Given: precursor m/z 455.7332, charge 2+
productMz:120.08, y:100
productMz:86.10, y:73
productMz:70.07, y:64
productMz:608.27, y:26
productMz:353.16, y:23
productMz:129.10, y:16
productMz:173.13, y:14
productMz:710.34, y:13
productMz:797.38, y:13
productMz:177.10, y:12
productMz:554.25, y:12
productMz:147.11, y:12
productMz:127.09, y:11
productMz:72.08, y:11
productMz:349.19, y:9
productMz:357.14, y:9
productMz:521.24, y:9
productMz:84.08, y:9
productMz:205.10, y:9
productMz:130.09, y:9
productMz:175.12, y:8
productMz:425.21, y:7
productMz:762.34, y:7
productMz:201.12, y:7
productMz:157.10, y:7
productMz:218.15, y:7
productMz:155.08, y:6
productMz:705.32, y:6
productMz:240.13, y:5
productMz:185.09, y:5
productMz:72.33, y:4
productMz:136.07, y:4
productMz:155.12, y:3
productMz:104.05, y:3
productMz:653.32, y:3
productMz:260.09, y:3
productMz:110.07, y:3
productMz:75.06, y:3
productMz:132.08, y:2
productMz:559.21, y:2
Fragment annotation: 72.08 (imm. V), 86.10 (imm. L/I), 136.07 (imm. Y), 173.13 (a2), 175.12 (y1), 201.12 (b2), 240.13 (b3-H2O), 425.21 (y3), 554.25 (y4), 653.32 (y5), 710.34 (y6), 797.38 (y7)
Ranked matches:
1. LSGVESYR: firm
Modified residues: none
Elemental formula: C39H63N11O14
Monoisotopic mass: 909.4556 Da
Intensity explained: 31%
Protein match: Plasmid stabilization system protein (NITMOv2_1736, A0A0K2GB09)
Residues the ladder does not order: S6-Y7
Looks chimeric with: FGPSGDMAK, charge 2, m/z 455.21; its peaks: 147.11 (y1), 205.10 (b2), 218.15 (y2), 349.19 (y3), 521.24 (y5), 608.27 (y6), 762.34 (y8)

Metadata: Sampled organism(s): Nitrospira moscoviensis. Experimental condition: run type: fraction series; strain: M-1; genome: NZ_CP011801.1; material: cells; medium: NOB mineral salts medium with nitrite; setting: membrane bioreactor, steady state; extract: soluble protein fraction, high pH reversed-phase fractionated; fraction: high pH fraction 3. The proteins were cleaved with trypsin. The data come from Q Exactive.